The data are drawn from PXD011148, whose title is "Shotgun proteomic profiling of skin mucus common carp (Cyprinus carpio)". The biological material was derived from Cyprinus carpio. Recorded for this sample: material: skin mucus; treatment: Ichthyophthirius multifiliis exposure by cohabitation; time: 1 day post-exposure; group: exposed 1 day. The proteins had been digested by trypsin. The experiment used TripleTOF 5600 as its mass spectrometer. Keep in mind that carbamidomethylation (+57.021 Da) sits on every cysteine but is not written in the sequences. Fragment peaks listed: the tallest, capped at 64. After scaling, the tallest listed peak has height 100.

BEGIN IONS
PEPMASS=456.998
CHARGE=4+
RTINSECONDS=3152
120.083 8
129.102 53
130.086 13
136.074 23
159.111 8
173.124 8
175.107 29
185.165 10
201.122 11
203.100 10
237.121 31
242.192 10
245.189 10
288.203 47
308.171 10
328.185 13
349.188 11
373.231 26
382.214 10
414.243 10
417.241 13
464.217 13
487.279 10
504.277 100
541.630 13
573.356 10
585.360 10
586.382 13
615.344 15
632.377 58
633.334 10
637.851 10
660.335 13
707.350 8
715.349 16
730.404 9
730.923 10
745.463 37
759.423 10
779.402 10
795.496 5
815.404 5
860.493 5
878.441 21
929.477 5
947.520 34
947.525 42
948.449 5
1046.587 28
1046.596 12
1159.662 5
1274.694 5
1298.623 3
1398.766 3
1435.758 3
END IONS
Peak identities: 288.20 is y2 +LR | 417.24 is y3 +E | 504.28 is y4 +S | 632.38 is y5 +K | 745.46 is y6 +L | 373.23 is y6^2 | 860.49 is y7 +D | 947.52 is y8 +S | 1046.59 is y9 +V | 1159.66 is y10 +L | 1274.69 is y11 +D | 637.85 is y11^2 | 730.40 is y13^2 +GK | 487.28 is y13^3 | 541.63 is y14^3 +Y | 203.10 is b2 +TT | 779.40 is b7 | 615.34 is y5-NH3 | 308.17 is y5-NH3^2 | 948.45 is b9-NH3 | 175.11 is a2 | 328.19 is int. DLV | 349.19 is int. YGK | 464.22 is int. YGKD | 136.07 is imm(Y)
Peptide call: TTYGKDLVSDLKSELR
Conf.: very high, 99%
Mods: none
Elemental formula: C79H133N21O28
Calculated monoisotopic mass: 1823.9629 Da
Share of listed intensity explained: 59%
Bonds covered: 12 of 15
Neutral mass: 1823.963 Da